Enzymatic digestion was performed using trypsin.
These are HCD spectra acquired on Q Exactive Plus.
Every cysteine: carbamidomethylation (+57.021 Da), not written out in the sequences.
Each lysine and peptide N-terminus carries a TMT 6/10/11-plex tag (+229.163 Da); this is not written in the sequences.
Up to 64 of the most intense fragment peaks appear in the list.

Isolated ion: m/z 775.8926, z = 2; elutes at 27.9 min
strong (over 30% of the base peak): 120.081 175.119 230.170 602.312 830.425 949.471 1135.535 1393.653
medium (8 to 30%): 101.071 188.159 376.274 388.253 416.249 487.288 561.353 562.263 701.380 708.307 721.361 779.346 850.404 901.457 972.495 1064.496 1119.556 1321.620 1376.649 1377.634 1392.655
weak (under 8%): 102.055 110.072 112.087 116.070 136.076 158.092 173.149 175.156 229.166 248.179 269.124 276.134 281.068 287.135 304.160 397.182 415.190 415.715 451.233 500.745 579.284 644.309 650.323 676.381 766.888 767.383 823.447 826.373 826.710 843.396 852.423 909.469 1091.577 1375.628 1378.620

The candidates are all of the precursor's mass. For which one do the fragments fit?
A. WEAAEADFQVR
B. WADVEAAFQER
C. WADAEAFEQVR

B, peptide WADVEAAFQER. Matched b and y ions by option: 4 for A, 17 for B and 8 for C.

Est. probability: 0.99
Ions assigned: tag ion at 230.170; b3 at 602.312; y8 at 949.471; y1 at 175.119; immonium F at 120.081; y10 at 1135.535; b5 at 830.425; b1 at 416.249; b7 at 972.495; b6 at 901.457; y6 at 721.361; b4 at 701.380; y9 at 1064.496; a1 at 388.253; b2 at 487.288; b8 at 1119.556; immonium Q at 101.071; y4-NH3 at 562.263; y7 at 850.404; int(FQ) at 276.134; y4 at 579.284; y2-NH3 at 287.135; y5 at 650.323; immonium E at 102.055; y3-NH3 at 415.190; precursor-NH3^2 at 767.383; y1-NH3 at 158.092; precursor-H2O^2 at 766.888; y2 at 304.160; immonium R-NH3 at 112.087